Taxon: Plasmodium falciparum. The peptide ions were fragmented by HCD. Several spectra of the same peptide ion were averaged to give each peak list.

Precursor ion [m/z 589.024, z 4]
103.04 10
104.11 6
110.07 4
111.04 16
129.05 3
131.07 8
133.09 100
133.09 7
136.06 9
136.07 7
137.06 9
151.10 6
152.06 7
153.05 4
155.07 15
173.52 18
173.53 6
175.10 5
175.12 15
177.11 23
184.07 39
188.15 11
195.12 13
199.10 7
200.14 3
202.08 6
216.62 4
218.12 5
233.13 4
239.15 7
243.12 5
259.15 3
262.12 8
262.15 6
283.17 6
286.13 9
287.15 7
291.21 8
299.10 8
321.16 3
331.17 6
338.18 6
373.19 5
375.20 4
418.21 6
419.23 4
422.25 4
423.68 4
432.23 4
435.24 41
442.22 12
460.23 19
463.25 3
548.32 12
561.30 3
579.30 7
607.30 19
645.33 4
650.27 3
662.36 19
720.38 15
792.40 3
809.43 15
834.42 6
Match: [+144.1021]-NNSFLNSNNS[+79.9663]DIFNLPYR (tentative) or [+144.1021]-NNSFLNS[+79.9663]NNSDIFNLPYR (tentative)
The doubt is over which residue is modified.
Fragment annotation under the best match:
103.04 10 unknown
104.11 6 unknown
110.07 4 unknown
111.04 16 unknown
129.05 3 unknown
131.07 8 unknown
133.09 100 unknown
133.09 7 unknown
136.06 9 unknown
136.07 7 immonium Y
137.06 9 unknown
151.10 6 unknown
152.06 7 unknown
153.05 4 unknown
155.07 15 unknown
173.52 18 unknown
173.53 6 unknown
175.10 5 unknown
175.12 15 y1
177.11 23 unknown
184.07 39 unknown
188.15 11 unknown
195.12 13 unknown
199.10 7 unknown
200.14 3 unknown
202.08 6 unknown
216.62 4 unknown
218.12 5 y3++
233.13 4 unknown
239.15 7 unknown
243.12 5 unknown
259.15 3 b1
262.12 8 unknown
262.15 6 unknown
283.17 6 unknown
286.13 9 unknown
287.15 7 unknown
291.21 8 unknown
299.10 8 unknown
321.16 3 y2-NH3
331.17 6 unknown
338.18 6 y2
373.19 5 b2
375.20 4 internal FLN
418.21 6 y3-NH3
419.23 4 unknown
422.25 4 unknown
423.68 4 unknown
432.23 4 a3
435.24 41 y3
442.22 12 b3-H2O
460.23 19 b3
463.25 3 unknown
548.32 12 y4
561.30 3 unknown
579.30 7 a4
607.30 19 b4
645.33 4 y5-NH3
650.27 3 unknown
662.36 19 y5
720.38 15 b5
792.40 3 y6-NH3
809.43 15 y6
834.42 6 b6